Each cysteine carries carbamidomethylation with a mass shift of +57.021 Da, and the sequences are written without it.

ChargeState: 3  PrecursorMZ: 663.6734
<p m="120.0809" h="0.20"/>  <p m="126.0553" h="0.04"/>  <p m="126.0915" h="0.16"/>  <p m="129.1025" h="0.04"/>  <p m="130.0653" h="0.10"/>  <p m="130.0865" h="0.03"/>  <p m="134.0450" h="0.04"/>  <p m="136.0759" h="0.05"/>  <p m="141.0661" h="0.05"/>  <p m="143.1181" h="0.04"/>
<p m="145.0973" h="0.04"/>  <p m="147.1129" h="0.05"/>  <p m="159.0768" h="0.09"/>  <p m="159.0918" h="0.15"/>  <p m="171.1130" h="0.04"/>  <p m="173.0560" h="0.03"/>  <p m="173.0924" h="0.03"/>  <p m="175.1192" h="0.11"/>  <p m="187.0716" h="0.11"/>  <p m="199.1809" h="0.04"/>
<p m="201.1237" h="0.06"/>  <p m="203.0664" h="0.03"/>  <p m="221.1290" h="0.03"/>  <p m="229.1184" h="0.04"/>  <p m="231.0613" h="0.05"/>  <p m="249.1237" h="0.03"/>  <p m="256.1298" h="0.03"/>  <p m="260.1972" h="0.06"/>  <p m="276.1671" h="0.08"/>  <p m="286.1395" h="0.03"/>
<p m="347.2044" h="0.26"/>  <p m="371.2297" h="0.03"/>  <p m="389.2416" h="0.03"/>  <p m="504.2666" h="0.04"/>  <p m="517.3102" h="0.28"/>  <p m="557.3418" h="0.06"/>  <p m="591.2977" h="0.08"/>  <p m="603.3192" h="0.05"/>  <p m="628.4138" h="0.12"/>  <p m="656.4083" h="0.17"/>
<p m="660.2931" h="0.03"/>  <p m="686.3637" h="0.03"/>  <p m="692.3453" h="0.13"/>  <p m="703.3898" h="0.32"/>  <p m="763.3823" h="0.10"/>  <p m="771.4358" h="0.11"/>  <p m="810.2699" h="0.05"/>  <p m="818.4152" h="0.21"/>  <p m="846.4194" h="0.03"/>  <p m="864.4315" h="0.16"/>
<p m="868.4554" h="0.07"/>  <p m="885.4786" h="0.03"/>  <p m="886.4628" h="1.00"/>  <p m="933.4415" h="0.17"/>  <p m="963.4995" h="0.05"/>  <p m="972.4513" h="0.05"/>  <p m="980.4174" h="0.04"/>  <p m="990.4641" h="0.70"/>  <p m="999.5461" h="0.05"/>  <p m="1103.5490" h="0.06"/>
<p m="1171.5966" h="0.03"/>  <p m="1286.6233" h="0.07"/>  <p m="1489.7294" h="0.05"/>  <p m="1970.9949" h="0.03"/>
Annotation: 175.1192: y(1)+, 846.4194: y(7)+, 1103.5490: y(9)+, 771.4358: b(7)+, 886.4628: b(8)+, 868.4554: b(8)-H2O+, 120.0809: immonium F
Best match: IRIN(+0.98)TTADEKDPTNPFR
Probability correct: 20%
Lower-ranked matches: KKGGEMEILNNTDNQGIK (prob. 5%)
Measured neutral mass: 1987.998 Da

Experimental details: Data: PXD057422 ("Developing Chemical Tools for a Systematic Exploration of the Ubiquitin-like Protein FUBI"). Sample species: Homo sapiens. Conditions of this sample: strain: HEK293T; material: cell lysate pulldown; extract: neutravidin affinity pulldown. The enzyme used for digestion was trypsin. Spectra from Orbitrap Exploris 480. Fragment m/z values are singly charged equivalents where a charge could be assigned, and as recorded otherwise.